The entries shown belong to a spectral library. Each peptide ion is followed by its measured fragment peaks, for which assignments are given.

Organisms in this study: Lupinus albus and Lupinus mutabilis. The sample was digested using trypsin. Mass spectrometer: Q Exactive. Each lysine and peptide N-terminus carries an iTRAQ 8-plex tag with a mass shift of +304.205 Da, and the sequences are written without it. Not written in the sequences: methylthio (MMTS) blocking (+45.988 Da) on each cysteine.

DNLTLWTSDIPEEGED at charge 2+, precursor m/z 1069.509
102.06 7
130.06 7
136.08 8
143.11 7
145.11 7
159.09 11 imm. W
187.08 11
199.11 16
201.18 10
219.19 6
227.10 35 internal PE
245.08 9 y2-H2O
298.11 10 internal EEG-H2O
316.12 9 internal EEG
356.15 34 internal PEE
413.17 8
420.24 17 b1
449.16 10 y4
451.32 8
468.28 7
514.22 6
534.28 12 b2
542.21 21 internal PEEGE
619.37 6 a3
647.37 18 b3
657.24 12 y6-H2O
675.25 100 y6
730.40 12 b4-H2O
748.41 22 b4
826.41 7
833.50 7 a5
843.49 10 b5-H2O
861.50 50 b5
1019.58 8 a6
1047.57 25 b6
1148.62 8 b7
1332.66 9
1350.68 76 b9
1435.77 7 a10
1463.77 35 b10
ID confidence: 99%

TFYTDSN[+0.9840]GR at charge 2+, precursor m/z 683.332
136.08 3 imm. Y
139.09 13
141.10 5
143.11 11
145.11 17
147.11 6
149.12 13
163.11 7
175.12 5 y1
201.19 21
203.19 6
205.19 8
215.13 8
219.20 15
221.20 4
223.20 6
232.14 48 y2
301.16 4
305.21 16 tag ion
362.23 3
388.25 7
406.26 5 b1
420.24 5
434.20 19 y4
440.28 22
451.31 7
468.27 100
553.33 5 b2
579.91 5
592.90 6
650.88 16
674.33 6 parent-H2O(2+)
716.39 3 b3
813.34 4 y7
932.46 8 b5
960.41 6 y8
996.56 5
1061.45 19
1064.63 7
1134.52 7 b7
ID confidence: 99%